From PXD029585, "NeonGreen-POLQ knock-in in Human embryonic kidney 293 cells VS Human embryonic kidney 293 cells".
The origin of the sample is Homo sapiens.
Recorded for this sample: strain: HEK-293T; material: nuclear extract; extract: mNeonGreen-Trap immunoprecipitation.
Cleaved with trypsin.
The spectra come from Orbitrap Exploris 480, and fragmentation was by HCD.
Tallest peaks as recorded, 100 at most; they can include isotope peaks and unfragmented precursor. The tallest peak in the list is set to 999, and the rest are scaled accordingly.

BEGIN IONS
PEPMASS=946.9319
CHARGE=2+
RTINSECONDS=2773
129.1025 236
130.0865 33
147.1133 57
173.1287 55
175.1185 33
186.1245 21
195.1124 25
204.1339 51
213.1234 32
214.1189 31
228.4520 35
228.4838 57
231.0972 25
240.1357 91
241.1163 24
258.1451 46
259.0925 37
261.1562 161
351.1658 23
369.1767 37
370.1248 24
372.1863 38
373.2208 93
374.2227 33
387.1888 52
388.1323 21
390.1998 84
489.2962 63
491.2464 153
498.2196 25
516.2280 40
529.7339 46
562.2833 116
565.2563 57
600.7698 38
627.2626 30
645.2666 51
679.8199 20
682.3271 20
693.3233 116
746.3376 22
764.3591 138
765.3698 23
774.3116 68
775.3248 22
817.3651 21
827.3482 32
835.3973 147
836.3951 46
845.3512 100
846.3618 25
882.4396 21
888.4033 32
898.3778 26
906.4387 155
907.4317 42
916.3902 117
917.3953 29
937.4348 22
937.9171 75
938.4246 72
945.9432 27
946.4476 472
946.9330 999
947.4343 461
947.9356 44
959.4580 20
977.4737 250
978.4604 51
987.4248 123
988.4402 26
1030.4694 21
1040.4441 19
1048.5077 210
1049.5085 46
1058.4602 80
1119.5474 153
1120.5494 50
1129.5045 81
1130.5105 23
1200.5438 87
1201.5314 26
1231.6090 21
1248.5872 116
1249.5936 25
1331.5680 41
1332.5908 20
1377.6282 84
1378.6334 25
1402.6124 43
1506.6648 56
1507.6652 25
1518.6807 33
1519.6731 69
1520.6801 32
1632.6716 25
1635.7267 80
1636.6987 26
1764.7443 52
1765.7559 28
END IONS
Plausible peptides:
1) KEEEEEAAAAAAMATEGGK (prob. 99%)
Calculated mass: 1891.8469 Da
Mass error: +1.2 ppm
Share of listed intensity explained: 80%
Source protein: Transcription factor Sp4 (SP4, Q02446)
Residues: 6-24
Protein's organism: Homo sapiens
Residues whose order the peaks leave open: none
Annotation: 129.10 (y1-H2O+), 130.09 (y1-NH3+), 147.11 (y1+), 186.12 (y2-H2O+), 204.13 (y2+), 214.12 (int(AAA)), 231.10 (int(TE)), 240.14 (b2-H2O+), 241.12 (b2-NH3+), 258.15 (b2+), 259.09 (int(EE)), 261.16 (y3+), 369.18 (b3-H2O+), 370.12 (int(EEE-H2O)), 372.19 (y4-H2O+), 387.19 (b3+), 388.13 (int(EEE)), 390.20 (y4+), 491.25 (y5+), 498.22 (b4-H2O+), 516.23 (b4+), 529.73 (b10++), 562.28 (y6+), 565.26 (b11++), 600.77 (b12++), 627.26 (b5-H2O+), 645.27 (b5+), 693.32 (y7+), 764.36 (y8+), 774.31 (b6+), 827.35 (b7-H2O+), 835.40 (y9+), 836.40 (y9+ isotope), 845.35 (b7+), 846.36 (b7+ isotope), 898.38 (b8-H2O+), 906.44 (y10+), 916.39 (b8+), 917.40 (b8+ isotope), 937.92 (p-H2O++), 938.42 (p-H2O++ isotope), 946.93 (p++), 947.43 (p++ isotope), 947.94 (p++ 2nd isotope), 959.46 (y11-H2O+), 977.47 (y11+), 987.42 (b9+), 1030.47 (a10+), 1040.44 (b10-H2O+), 1048.51 (y12+), 1049.51 (y12+ isotope), 1058.46 (b10+), 1119.55 (y13+), 1120.55 (y13+ isotope), 1129.50 (b11+), 1130.51 (b11+ isotope), 1200.54 (b12+), 1248.59 (y14+), 1249.59 (y14+ isotope), 1331.57 (b13+), 1377.63 (y15+), 1378.63 (y15+ isotope), 1402.61 (b14+), 1506.66 (y16+), 1507.67 (y16+ isotope), 1635.73 (y17+), 1764.74 (y18+), 1765.76 (y18+ isotope)